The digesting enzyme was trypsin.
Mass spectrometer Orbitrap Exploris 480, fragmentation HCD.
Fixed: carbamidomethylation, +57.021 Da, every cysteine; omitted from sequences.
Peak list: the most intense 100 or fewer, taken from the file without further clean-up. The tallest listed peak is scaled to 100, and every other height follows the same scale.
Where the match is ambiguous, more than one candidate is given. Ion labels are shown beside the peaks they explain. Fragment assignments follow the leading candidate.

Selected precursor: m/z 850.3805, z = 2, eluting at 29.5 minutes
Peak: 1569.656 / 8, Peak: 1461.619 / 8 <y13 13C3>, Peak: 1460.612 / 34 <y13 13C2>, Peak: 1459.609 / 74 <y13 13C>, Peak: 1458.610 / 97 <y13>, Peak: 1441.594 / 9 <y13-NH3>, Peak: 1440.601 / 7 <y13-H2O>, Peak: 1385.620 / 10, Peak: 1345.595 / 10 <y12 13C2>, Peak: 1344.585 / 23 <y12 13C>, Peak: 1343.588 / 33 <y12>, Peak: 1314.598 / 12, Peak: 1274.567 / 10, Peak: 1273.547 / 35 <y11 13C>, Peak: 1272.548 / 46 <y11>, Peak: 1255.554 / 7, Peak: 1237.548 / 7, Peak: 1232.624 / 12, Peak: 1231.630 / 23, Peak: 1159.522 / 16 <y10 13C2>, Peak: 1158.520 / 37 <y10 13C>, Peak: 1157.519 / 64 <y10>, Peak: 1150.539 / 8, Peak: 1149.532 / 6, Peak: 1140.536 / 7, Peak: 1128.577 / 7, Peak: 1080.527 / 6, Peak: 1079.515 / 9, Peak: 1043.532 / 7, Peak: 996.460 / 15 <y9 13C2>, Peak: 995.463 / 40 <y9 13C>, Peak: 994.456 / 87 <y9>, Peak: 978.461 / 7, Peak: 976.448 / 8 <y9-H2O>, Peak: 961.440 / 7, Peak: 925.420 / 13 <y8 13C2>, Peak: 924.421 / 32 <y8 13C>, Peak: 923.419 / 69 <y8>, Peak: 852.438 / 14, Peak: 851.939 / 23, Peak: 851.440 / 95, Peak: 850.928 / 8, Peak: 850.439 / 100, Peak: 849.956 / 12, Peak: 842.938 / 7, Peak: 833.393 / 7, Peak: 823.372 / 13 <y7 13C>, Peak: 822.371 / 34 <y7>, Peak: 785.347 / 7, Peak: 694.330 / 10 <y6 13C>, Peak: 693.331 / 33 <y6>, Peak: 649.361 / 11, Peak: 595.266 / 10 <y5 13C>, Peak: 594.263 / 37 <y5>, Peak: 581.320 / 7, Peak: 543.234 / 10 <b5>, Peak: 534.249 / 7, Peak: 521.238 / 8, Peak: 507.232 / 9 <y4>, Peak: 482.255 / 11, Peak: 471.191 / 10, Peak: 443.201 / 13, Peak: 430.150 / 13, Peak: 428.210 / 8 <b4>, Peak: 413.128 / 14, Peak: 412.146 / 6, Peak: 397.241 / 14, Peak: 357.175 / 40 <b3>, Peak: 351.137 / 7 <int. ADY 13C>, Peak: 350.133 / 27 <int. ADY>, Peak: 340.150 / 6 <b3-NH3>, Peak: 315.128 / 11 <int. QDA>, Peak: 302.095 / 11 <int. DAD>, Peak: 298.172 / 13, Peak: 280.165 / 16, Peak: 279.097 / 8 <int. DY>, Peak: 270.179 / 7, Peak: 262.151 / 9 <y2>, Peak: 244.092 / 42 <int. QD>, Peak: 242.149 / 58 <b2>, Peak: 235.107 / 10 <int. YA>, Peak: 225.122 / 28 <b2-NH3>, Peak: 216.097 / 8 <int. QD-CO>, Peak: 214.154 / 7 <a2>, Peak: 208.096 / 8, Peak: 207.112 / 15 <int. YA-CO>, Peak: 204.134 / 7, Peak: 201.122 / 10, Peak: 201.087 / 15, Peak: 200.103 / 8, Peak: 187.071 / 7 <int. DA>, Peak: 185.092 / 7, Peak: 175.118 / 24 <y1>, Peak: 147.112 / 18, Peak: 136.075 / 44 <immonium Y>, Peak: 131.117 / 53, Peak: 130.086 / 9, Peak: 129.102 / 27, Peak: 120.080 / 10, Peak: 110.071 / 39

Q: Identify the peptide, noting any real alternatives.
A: IQDADYATEVSNMSR
Confidence in the match: very high
Other candidates: n/a